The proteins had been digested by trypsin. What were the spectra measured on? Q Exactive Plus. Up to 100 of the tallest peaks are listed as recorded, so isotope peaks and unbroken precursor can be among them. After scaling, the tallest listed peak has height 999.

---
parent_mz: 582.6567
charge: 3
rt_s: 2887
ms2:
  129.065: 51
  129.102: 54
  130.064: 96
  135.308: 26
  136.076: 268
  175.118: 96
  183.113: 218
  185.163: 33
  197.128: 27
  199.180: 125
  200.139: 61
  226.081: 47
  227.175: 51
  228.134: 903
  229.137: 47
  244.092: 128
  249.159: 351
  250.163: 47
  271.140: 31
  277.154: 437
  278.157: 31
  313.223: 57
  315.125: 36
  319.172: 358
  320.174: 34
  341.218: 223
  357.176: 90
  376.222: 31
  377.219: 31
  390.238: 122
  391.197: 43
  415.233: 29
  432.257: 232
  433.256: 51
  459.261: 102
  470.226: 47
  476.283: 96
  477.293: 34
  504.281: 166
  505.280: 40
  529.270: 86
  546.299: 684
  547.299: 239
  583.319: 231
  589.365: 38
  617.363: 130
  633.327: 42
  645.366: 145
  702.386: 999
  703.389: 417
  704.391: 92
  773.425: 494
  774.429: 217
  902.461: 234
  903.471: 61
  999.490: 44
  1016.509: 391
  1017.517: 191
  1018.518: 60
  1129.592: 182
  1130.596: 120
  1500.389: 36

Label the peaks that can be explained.
| m/z | ion |
|---|---|
| 175.118 | y1 |
| 319.172 | y3 |
| 432.257 | y4 |
| 546.299 | y5 |
| 645.366 | y6 |
| 702.386 | y7 |
| 773.425 | y8 |
| 902.461 | y9 |
| 1016.509 | y10 |
| 1129.592 | y11 |
| 129.065 | b2 |
| 228.134 | b3 |
| 341.218 | b4 |
| 504.281 | b5 |
| 617.363 | b6 |
| 415.233 | y4-NH3 |
| 529.270 | y5-NH3 |
| 999.490 | y10-NH3 |
| 200.139 | a3 |
| 313.223 | a4 |
| 476.283 | a5 |
| 589.365 | a6 |
| 199.180 | int(II-CO) |
| 226.081 | int(NE-H2O) |
| 227.175 | int(II) |
| 244.092 | int(NE) |
| 249.159 | int(LY-CO) |
| 271.140 | int(GVN) |
| 277.154 | int(LY) |
| 357.176 | int(INE) |
| 376.222 | int(VLY) |
| 390.238 | int(LYI) |
| 136.076 | Y immonium |
| 229.137 | b3 13C |
| 250.163 | int(LY-CO) 13C |
| 278.157 | int(LY) 13C |
| 320.174 | y3 13C |
| 505.280 | b5 13C |
| 547.299 | y5 13C |
| 703.389 | y7 13C |
| 704.391 | y7 13C2 |
| 774.429 | y8 13C |
| 903.471 | y9 13C |
| 1017.517 | y10 13C |
| 1018.518 | y10 13C2 |
| 1130.596 | y11 13C |

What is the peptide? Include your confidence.
GAVLYIINEAGVNLGSR [99%]

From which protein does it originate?
Phosphatidylinositol diacylglycerol-lyase (NEZAVI_LOCUS3203, A0A9P0E645), residues 203 to 219.

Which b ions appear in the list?
b2, b3, b4, b5 and b6.

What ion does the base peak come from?
The ion at m/z 702.386 is y7, corresponding to the last 7 residues (GVNLGSR), charge 1+.